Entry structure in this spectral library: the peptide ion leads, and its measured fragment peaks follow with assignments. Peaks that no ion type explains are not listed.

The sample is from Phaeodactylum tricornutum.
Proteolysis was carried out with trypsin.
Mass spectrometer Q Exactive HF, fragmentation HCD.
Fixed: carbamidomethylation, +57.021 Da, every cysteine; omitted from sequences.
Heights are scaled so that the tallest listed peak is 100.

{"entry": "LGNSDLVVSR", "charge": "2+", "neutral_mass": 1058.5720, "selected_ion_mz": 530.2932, "ions": [[175.119, 100.0, "y1"], [688.400, 86.1, "y6"], [573.376, 43.9, "y5"], [946.496, 38.0, "y9"], [460.289, 26.6, "y4"], [889.470, 26.1, "y8"], [361.218, 14.3, "y3"], [158.093, 13.5, "y1-NH3"], [143.118, 13.4, "a2"], [171.112, 13.1, "b2"], [775.423, 11.3, "y7"], [929.454, 10.5, "y9-NH3"], [262.152, 7.9, "y2"]]}
Assignment confidence: 0.99

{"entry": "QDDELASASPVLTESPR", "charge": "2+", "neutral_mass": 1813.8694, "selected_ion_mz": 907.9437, "ions": [[1143.602, 100.0, "y11"], [1214.635, 98.5, "y12"], [985.534, 60.3, "y9"], [898.508, 60.1, "y8"], [1056.564, 52.4, "y10"], [471.139, 39.0, "b4-NH3"], [245.077, 32.6, "int(DE)"], [589.293, 28.5, "y5"], [342.093, 27.7, "b3-NH3"], [359.206, 17.2, "y3"], [360.105, 17.2, "int(DDE)"], [341.109, 16.9, "b3-H2O"], [488.164, 16.7, "b4"], [470.147, 16.4, "b4-H2O"], [358.163, 15.8, "int(DEL)"], [175.119, 15.4, "y1"], [1327.731, 13.2, "y13"], [244.091, 12.7, "b2"], [359.119, 12.4, "b3"], [227.067, 11.6, "b2-NH3"], [216.098, 11.3, "a2"], [255.143, 11.3, "y2-NH3"], [583.242, 11.3, "b5-H2O"], [197.128, 10.1, "int(PV)"], [272.172, 10.0, "y2"], [563.303, 9.6, "y11-H2O^2+"], [101.071, 9.0, "a1"], [185.092, 8.7, "int(SP)"], [1125.604, 8.3, "y11-H2O"]]}
Assignment confidence: 0.99

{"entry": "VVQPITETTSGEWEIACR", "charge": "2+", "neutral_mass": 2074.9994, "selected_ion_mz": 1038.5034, "ions": [[101.071, 100.0, "immonium Q"], [171.149, 88.5, "a2"], [1309.581, 74.1, "y11"], [1539.665, 70.0, "y13"], [1749.796, 54.0, "y15"], [1020.458, 33.2, "y8"], [175.119, 29.5, "y1"], [199.144, 29.5, "b2"], [327.205, 28.5, "b3"], [1208.524, 28.4, "y10"], [834.388, 27.9, "y6"], [1107.483, 26.0, "y9"], [312.189, 23.5, "int(PIT)"], [930.441, 23.3, "y16-H2O^2+"], [1438.619, 22.5, "y12"], [519.273, 22.4, "y4"], [406.187, 20.8, "y3"], [441.236, 14.5, "int(PITE)"], [294.179, 14.0, "int(PIT-H2O)"]]}
Assignment confidence: 0.99